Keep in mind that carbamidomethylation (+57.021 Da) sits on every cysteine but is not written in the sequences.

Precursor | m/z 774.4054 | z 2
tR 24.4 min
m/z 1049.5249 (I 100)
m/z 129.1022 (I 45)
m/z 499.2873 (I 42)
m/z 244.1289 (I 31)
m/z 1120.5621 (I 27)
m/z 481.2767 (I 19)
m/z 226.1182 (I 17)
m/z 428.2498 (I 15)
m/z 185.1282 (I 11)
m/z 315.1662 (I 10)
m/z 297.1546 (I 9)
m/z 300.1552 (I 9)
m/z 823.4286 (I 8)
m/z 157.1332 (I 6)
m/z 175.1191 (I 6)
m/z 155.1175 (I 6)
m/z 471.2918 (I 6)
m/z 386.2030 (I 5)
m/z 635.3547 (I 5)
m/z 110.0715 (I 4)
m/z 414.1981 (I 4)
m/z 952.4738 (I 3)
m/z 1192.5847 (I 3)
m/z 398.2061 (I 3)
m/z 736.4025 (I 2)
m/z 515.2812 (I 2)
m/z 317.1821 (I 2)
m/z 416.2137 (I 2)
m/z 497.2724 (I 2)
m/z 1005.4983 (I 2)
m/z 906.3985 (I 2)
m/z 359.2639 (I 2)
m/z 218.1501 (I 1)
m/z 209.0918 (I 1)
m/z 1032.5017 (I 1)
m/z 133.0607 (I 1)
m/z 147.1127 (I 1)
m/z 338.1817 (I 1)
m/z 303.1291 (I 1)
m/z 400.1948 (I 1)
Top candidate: LADKAPESTPTVYR
Probability: 99%
Molecular formula: C68H110N18O23 | Calculated mass: 1546.7991 Da | Mass error: -1.9 ppm | Matched intensity: 73% | Protein match: Thymidine phosphorylase (deoA, Q8XB35) | Location: 423-436 | Measured neutral mass: 1546.796 Da
What each peak is: a2 at 157.13, y1 at 175.12, b2 at 185.13, internal-DK at 244.13, b3 at 300.16, internal-ADK at 315.17, y2 at 338.18, internal-ADKA at 386.20, b4 at 428.25, a5 at 471.29, b5-18 at 481.28, b5 at 499.29, y5 at 635.35, y6 at 736.40, y7 at 823.43, y8 at 952.47, y9-17 at 1032.50, y9 at 1049.52, y10 at 1120.56

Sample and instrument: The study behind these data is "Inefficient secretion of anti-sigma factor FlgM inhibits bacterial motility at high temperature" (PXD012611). The specimen is from Escherichia coli. Experimental condition: run type: fraction series; material: cells; pool: peptides of all growth temperatures (37°C and 42°C); extract: high pH reversed-phase peptide fraction. The protein sample was treated with trypsin for digestion. The data come from Q Exactive.